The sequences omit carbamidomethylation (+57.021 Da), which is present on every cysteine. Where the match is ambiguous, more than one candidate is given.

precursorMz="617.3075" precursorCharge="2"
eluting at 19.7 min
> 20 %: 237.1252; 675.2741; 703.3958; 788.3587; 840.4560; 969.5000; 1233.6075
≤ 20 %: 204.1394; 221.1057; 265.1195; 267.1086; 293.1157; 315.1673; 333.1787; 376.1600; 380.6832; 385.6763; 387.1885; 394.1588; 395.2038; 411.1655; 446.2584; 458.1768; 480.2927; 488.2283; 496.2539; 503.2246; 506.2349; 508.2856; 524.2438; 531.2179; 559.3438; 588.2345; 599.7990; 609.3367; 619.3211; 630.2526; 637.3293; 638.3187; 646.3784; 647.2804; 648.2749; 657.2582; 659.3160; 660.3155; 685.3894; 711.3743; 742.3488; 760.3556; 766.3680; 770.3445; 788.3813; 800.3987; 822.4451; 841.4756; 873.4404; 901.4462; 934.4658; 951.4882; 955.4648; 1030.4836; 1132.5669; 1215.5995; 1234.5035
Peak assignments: no assignments
Rank 1: no reliable match

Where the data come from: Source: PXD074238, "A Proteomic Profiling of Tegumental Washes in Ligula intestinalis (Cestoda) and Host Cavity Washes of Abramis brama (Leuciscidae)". Conditions of this sample: extract: PBS wash with protease inhibitors. Digestion enzyme: trypsin. Acquired on timsTOF Pro.